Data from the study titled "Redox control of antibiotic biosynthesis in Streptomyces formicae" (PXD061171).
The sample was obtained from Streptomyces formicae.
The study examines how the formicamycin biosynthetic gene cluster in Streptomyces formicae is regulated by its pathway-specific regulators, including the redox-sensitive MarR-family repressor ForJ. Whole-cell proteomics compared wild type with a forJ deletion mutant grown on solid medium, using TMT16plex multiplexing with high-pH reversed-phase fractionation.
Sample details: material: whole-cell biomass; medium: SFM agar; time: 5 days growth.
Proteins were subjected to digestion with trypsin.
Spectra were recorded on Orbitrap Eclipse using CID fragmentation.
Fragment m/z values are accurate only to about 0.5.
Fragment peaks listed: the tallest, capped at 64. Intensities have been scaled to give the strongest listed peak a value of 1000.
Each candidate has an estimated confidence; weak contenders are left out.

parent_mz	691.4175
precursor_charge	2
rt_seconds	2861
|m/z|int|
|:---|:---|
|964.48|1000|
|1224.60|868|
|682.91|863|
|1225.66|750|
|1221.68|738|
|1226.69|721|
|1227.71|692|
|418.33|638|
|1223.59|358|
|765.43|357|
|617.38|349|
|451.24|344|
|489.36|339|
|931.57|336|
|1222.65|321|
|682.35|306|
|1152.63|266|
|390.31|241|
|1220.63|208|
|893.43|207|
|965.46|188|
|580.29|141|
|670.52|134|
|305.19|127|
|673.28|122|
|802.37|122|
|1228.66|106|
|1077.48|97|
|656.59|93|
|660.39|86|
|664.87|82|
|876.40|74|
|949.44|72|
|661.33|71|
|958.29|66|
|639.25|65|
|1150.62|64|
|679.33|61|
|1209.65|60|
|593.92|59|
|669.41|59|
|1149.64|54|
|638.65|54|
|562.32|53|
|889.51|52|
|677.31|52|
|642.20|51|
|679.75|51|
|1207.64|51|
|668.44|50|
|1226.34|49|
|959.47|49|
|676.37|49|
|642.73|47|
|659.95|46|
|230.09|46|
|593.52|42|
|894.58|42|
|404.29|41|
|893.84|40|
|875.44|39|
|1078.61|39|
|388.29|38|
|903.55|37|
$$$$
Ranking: {"[TMTpro]-IAQANEK[TMTpro]": 0.99}
PTMs: a TMTpro tag on the N-terminus and a TMTpro tag on K7; Molecular formula: C48[13C]14H106N12[15N]4O18; Monoisotopic mass: 1380.8222 Da; Precursor error: -1.3 ppm; Backbone bonds with an ion: 5 of 6; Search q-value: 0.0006; Taxon: Streptomyces formicae; Measured neutral mass: 1380.820 Da; Stretches of unproven order: A4-N5
Identified fragments: 390.31: a1; 418.33: b1; 451.24: y1; 489.36: b2; 562.32: y2-H2O; 580.29: y2; 617.38: b3; 660.39: a4; 670.52: b4-H2O; 676.37: y3-H2O; 677.31: y3-NH3; 682.35: p-H2O++; 765.43: y4; 802.37: b5; 875.44: y5-H2O; 876.40: y5-NH3; 893.43: y5; 903.55: a6; 931.57: b6; 964.48: y6; 965.46: y6 isotope